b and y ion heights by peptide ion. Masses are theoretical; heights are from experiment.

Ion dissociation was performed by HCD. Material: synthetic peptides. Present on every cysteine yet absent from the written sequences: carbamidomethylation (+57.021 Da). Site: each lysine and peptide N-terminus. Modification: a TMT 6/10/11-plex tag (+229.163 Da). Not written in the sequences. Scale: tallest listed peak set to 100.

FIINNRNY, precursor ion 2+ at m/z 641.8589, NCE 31
182.081 (10%) (y1)
296.124 (11%) (y2)
377.239 (88%) (b1)
452.225 (7%) (y3)
490.323 (100%) (b2)
494.301 (70%) (b6 2+)
551.322 (41%) (b7 2+)
566.268 (6%) (y4)
603.407 (91%) (b3)
680.311 (28%) (y5)
717.450 (64%) (b4)
793.395 (63%) (y6)
831.493 (37%) (b5)
906.479 (93%) (y7)

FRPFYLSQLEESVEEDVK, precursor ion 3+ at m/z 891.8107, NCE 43
376.276 (100%) (y1)
377.239 (6%) (b1)
389.234 (5%) (b4 2+)
470.766 (12%) (b5 2+)
475.344 (80%) (y2)
527.308 (13%) (b6 2+)
533.340 (13%) (b2)
570.824 (24%) (b7 2+)
590.371 (30%) (y3)
634.853 (68%) (b8 2+)
691.395 (15%) (b9 2+)
719.414 (23%) (y4)
755.916 (29%) (b10 2+)
820.438 (18%) (b11 2+)
848.456 (28%) (y5)
863.954 (5%) (b12 2+)
940.524 (8%) (b5)
947.525 (9%) (y6)
1034.557 (10%) (y7)
1053.608 (7%) (b6)
1140.640 (16%) (b7)
1268.699 (16%) (b8)
1381.783 (5%) (b9)

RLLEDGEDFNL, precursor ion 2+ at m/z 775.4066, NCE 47
132.102 (10%) (y1)
246.145 (4%) (y2)
386.271 (41%) (b1)
428.758 (100%) (b5 2+)
457.269 (21%) (b6 2+)
499.355 (9%) (b2)
521.790 (25%) (b7 2+)
579.304 (47%) (b8 2+)
612.439 (9%) (b3)
741.482 (19%) (b4)
856.509 (38%) (b5)
913.530 (11%) (b6)
1042.573 (9%) (b7)
1157.600 (18%) (b8)

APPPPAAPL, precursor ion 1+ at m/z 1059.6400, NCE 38
229.155 (29%) (y2)
300.192 (7%) (y3)
301.207 (43%) (b1)
398.260 (41%) (b2)
468.282 (12%) (y5)
495.313 (5%) (b3)
565.334 (100%) (y6)
662.387 (51%) (y7)
759.440 (38%) (y8)
760.456 (3%) (b6)